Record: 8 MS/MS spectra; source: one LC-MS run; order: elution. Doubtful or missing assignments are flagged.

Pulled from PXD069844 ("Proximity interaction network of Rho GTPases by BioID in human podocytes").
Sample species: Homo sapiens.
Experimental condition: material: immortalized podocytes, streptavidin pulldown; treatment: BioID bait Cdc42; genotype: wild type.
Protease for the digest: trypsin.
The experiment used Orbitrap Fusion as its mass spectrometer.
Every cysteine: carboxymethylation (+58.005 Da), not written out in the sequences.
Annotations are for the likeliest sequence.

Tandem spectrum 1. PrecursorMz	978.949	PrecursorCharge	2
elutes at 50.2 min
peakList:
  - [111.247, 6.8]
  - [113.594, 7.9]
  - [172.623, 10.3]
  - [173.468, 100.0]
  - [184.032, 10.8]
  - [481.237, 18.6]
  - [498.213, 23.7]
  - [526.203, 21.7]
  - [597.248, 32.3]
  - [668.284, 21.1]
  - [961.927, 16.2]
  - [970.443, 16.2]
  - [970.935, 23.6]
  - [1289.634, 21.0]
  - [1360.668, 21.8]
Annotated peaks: 597.248 b5, 498.213 a4, 1360.668 y13, 526.203 b4, 668.284 b6, 1289.634 y12, 970.443 precursor-NH3++
Peptide: [-17.0265]-QYNHAAANQNSNATSNIR
Confidence: 60%
Runners-up: none found

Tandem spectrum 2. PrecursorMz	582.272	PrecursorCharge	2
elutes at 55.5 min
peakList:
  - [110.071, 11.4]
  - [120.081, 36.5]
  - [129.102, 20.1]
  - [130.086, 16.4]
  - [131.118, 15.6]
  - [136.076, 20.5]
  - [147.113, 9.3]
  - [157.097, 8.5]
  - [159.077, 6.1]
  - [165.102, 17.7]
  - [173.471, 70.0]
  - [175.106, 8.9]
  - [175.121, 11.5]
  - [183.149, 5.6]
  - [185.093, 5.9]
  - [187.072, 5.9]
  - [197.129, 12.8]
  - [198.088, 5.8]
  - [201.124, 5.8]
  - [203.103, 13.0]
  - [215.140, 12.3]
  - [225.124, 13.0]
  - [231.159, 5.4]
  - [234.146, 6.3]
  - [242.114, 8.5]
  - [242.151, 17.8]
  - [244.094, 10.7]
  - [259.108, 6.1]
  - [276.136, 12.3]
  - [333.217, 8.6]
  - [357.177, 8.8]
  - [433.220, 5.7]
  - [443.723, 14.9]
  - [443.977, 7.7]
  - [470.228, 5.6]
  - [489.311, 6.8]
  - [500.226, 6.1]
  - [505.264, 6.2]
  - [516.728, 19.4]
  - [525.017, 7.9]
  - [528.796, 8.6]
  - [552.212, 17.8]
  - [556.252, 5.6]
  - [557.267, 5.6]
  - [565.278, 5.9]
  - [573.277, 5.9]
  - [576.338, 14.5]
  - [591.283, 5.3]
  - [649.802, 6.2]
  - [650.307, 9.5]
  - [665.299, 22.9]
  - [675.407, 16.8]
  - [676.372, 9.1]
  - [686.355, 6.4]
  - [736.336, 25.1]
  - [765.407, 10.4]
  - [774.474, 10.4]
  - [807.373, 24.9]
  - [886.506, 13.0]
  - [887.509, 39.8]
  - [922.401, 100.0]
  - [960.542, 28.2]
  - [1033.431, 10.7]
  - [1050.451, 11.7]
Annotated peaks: 922.401 y8, 736.336 y6, 807.373 y7, 665.299 y5, 516.728 y9-H2O++, 552.212 y4, 242.151 b2, 225.124 b2-NH3, 1050.451 y9, 175.121 y1, 1033.431 y9-NH3, 357.177 b3, 573.277 precursor-H2O++
Peptide: IQDAALSCER
Confidence: 99%
Runners-up: none found
Modified residues: only the fixed ones | Chemical formula: C46H78N14O19S | Share of listed intensity explained: 32%

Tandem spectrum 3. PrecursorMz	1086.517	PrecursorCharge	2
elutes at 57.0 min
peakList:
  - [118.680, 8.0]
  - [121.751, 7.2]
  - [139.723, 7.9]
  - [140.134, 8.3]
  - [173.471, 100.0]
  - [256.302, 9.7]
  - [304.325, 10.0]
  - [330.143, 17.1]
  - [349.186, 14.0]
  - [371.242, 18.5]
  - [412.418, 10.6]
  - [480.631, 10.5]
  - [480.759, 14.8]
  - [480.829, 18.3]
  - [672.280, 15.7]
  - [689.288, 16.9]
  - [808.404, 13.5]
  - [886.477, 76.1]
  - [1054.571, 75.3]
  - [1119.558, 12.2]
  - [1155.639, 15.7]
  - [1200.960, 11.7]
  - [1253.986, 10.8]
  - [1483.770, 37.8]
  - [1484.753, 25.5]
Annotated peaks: 886.477 y9, 1054.571 y11, 1483.770 y16, 330.143 int(QSN), 689.288 b8, 1155.639 y12, 349.186 y3
Peptide: ASSGGQSNPGSSTPAPGAAQLSSR
Confidence: 60%
Runners-up: none found

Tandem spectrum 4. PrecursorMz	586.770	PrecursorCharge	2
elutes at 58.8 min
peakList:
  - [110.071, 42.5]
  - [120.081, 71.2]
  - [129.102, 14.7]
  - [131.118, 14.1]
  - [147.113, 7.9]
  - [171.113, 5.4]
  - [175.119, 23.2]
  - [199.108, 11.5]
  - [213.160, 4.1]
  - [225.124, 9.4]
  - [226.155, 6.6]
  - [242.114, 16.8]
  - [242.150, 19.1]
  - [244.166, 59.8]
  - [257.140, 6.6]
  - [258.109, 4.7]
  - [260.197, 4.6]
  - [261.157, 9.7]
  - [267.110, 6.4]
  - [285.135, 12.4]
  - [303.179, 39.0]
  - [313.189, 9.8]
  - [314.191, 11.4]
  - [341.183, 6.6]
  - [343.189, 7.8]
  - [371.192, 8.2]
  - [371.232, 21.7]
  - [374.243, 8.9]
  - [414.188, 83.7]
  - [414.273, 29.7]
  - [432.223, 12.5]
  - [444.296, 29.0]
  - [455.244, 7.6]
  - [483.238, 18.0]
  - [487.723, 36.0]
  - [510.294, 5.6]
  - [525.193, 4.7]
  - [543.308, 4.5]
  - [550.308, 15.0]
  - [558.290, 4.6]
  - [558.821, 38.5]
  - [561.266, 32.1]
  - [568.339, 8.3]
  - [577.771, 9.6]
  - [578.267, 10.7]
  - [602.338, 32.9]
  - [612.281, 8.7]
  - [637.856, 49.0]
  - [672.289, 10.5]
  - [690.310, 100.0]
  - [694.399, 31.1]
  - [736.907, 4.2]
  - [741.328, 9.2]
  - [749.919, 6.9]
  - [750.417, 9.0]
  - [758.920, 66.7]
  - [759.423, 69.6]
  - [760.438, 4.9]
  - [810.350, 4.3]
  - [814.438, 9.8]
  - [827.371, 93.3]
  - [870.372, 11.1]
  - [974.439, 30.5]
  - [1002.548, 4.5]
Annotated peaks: 303.179 y2, 561.266 y4, 175.119 y1, 432.223 y3, 870.372 b6, 578.267 precursor-NH3++, 577.771 precursor-H2O++, 741.328 b5, 612.281 b4
Peptide: REYYEEQR
Confidence: 90%
Runners-up: none found
Modified residues: none | Chemical formula: C50H73N15O18 | Share of listed intensity explained: 11%

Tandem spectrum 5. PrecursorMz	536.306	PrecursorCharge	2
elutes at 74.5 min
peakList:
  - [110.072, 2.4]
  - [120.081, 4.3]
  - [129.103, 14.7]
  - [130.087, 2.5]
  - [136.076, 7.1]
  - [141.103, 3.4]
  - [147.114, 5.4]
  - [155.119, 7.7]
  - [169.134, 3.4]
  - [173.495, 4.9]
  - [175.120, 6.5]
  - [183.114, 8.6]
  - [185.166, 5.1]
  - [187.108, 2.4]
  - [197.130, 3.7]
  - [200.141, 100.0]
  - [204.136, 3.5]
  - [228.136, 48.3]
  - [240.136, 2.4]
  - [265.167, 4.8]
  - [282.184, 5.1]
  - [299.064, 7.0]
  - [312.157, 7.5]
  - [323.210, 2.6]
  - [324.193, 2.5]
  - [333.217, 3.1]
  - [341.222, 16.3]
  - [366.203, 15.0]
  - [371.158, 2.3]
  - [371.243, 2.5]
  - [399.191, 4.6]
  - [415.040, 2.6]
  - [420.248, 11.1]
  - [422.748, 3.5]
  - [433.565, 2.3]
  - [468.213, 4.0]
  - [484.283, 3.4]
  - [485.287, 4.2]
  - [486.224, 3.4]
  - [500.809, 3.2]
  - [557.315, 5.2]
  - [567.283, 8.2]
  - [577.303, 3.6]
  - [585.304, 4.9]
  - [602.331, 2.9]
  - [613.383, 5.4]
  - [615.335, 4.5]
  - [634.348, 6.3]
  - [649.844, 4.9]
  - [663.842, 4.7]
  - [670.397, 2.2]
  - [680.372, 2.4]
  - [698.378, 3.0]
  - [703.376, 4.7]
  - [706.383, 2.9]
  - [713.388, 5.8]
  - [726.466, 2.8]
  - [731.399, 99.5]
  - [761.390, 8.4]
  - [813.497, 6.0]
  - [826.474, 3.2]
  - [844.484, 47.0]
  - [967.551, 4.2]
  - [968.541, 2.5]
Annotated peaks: 200.141 a2, 731.399 y7, 228.136 b2, 844.484 y8, 341.222 b3, 366.203 y7++, 129.103 y1-H2O, 420.248 y4, 312.157 int(PVD), 634.348 y6, 713.388 y7-H2O, 147.114 y1, 399.191 int(PVDS), 197.130 int(PV), 422.748 y8++, 169.134 int(PV-CO), 486.224 int(PVDSS), 826.474 y8-H2O, 333.217 y3, 323.210 b3-H2O, 324.193 b3-NH3, 130.087 y1-NH3, 187.108 int(SV)
Peptide: NILPVDSSVK
Confidence: 99%
Runners-up: none found
Modified residues: none | Chemical formula: C47H82N12O16 | Share of listed intensity explained: 69%

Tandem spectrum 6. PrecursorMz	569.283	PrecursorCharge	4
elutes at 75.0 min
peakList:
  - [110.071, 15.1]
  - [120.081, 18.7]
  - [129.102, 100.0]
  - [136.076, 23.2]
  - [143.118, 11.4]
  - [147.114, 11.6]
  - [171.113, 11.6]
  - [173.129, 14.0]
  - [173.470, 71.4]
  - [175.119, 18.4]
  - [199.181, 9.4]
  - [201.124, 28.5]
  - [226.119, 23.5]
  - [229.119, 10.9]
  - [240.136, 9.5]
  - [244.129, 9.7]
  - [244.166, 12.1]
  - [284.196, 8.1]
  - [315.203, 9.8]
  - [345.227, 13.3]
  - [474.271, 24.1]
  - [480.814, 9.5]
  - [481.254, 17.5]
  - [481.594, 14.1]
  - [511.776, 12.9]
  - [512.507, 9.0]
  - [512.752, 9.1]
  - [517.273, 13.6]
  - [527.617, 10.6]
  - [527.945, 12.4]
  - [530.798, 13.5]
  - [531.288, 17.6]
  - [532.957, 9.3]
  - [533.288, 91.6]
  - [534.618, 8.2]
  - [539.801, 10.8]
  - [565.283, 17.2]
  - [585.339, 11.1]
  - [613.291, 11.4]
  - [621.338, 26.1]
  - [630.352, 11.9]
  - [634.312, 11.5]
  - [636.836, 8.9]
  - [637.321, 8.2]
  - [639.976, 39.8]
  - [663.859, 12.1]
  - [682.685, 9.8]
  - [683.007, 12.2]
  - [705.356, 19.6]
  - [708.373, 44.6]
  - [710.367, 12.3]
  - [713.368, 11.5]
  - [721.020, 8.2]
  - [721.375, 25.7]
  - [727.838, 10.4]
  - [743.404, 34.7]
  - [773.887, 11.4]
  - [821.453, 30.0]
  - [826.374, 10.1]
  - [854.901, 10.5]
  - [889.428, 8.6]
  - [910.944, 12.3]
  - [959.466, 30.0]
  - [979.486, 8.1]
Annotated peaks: 708.373 y6, 639.976 y16+++, 959.466 y16++, 821.453 y7, 201.124 a2, 621.338 y5, 474.271 y4, 705.356 y12++, 120.081 imm(F), 175.119 y1, 531.288 y9-NH3++, 110.071 imm(H), 530.798 y9-H2O++, 345.227 y3, 710.367 b6-H2O, 910.944 y15++, 773.887 y13++, 229.119 b2, 539.801 y9++, 682.685 y17+++, 721.020 y18+++
Peptide: IDKPLCHSEDEKLSFEAVR
Confidence: 99%
Runners-up: none found
Modified residues: only the fixed ones | Chemical formula: C98H156N26O34S | Share of listed intensity explained: 35%

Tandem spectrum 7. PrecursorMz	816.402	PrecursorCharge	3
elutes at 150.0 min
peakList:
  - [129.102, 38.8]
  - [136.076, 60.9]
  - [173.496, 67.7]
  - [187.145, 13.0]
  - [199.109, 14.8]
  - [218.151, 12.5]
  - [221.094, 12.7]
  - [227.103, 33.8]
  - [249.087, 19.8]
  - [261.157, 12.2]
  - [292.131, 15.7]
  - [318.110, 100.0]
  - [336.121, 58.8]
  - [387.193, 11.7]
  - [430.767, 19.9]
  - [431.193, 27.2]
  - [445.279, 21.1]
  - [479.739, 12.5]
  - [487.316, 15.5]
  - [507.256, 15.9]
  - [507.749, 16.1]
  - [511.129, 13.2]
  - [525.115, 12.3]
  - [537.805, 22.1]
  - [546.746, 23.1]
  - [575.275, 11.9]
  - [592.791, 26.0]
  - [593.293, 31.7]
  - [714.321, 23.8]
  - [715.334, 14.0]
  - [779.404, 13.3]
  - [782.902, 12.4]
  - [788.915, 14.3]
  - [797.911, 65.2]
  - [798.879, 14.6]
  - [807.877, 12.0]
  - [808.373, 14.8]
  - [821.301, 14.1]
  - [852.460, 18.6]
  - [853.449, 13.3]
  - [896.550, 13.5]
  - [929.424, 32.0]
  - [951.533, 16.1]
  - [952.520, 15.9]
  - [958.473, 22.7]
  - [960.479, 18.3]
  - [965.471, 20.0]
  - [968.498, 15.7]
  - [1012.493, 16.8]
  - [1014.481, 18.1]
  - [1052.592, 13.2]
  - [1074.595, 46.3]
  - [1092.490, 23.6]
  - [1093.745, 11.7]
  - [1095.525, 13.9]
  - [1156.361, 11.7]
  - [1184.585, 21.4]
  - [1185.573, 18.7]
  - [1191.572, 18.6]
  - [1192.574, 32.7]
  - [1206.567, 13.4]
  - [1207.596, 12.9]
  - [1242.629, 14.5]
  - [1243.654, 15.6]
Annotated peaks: 136.076 imm(Y), 929.424 b8, 714.321 b6, 1092.490 b9, 546.746 b9++, 852.460 y7, 951.533 y8, 487.316 y4, 1242.629 y10, 261.157 y2
Peptide: CRAPEVSQYIYQVYDSILKN
Confidence: 90%
Runners-up: none found
Modified residues: only the fixed ones | Chemical formula: C109H167N27O35S | Share of listed intensity explained: 17%

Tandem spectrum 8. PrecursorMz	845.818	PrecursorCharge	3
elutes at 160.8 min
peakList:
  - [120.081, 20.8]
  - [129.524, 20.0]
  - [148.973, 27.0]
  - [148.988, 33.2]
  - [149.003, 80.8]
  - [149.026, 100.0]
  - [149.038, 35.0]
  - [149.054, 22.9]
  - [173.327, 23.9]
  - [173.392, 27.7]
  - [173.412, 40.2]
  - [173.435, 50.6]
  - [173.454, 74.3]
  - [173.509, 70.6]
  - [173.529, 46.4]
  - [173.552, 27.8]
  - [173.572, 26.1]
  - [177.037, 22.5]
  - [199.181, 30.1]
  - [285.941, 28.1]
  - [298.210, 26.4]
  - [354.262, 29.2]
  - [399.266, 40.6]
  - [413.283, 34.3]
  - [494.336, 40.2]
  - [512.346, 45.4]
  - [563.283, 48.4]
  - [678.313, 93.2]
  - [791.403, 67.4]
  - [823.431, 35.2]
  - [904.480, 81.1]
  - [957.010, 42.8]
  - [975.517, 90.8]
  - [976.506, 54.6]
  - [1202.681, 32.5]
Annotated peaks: 678.313 y6, 975.517 y9, 904.480 y8, 791.403 y7, 563.283 y5, 512.346 b5, 399.266 int(LSVV), 494.336 b5-H2O, 413.283 b4, 1202.681 y23-H2O++, 199.181 a2
Peptide: LLSVVLPTASQPQLLALLDSATER
Confidence: 90%
Runners-up: none found
Modified residues: none | Chemical formula: C113H195N29O36 | Share of listed intensity explained: 38%